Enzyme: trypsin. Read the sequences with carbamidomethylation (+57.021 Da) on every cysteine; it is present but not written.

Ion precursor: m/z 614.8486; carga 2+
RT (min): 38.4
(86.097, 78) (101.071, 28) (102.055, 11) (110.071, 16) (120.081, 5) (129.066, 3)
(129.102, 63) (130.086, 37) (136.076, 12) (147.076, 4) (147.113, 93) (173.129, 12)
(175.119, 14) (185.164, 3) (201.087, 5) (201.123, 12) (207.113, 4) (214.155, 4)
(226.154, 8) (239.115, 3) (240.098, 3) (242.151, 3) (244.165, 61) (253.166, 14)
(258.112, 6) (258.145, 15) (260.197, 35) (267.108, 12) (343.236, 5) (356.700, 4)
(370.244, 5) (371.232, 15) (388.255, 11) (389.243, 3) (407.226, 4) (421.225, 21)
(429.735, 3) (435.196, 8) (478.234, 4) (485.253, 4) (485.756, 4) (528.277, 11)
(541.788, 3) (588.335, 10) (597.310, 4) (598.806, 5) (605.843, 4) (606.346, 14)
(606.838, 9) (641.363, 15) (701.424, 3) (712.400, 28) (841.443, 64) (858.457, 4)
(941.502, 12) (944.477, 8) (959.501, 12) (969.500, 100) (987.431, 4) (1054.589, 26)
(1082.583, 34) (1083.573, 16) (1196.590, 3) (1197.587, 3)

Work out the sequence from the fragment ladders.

Charge 2+ and m/z 614.8486 put the neutral mass of the precursor at 1227.683 Da.

y series, reading in from the C-terminus, initial value water plus a proton (19.018):
y1 147.113: +128.095 = K
y2 260.197: +113.084 = L/I
y3 388.255: +128.058 = Q
y5 588.335: +200.080 = a gap that may be A + E (this step gives no order)
y6 701.424: +113.089 = L/I
y8 959.501: +258.077 = possibly E + E
MH+ exceeds the last y ion by 269.19, corresponding to a gap that may be L/I + R (this step gives no order)

The b ladder begins at 1.007 (a proton) and is read from the N-terminus:
b 528.277: +527.270 = a gap that this step does not resolve
b 641.363: +113.086 = L/I
b 712.400: +71.037 = A
b 841.443: +129.043 = E
b 969.500: +128.057 = Q
b 1082.583: +113.083 = L/I
Step from the final b ion to the whole peptide (MH+ - H2O): 128.10 = K

These steps get as far as <gap 269.19><gap 258.077>LAEQLK, leaving the gaps open. L is written for L/I.

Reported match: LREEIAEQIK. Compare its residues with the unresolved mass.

269.19: LR, 269.185 by calculation
258.077: EE, 258.085 by calculation
The peptide's calculated mass is 1227.682 Da.

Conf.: 0.99
Fragment matches: 969.500: b8, 147.113: y1, 86.097: imm(L/I), 841.443: b7, 129.102: y1-H2O, 130.086: y1-NH3, 260.197: y2, 1082.583: b9, 712.400: b6, 101.071: imm(Q), 1054.589: a9, 421.225: b7++, 371.232: y3-NH3, 641.363: b5, 253.166: b2-NH3, 959.501: y8, 941.502: y8-H2O, 102.055: imm(E), 528.277: b4, 388.255: y3, 588.335: y5, 201.087: int. AE, 370.244: y3-H2O, 485.756: b8++ isotope, 485.253: b8++, 407.226: y7-NH3++, 605.843: prec-H2O++, 214.155: int. QI-CO, 356.700: b6++, 242.151: int. QI, 701.424: y6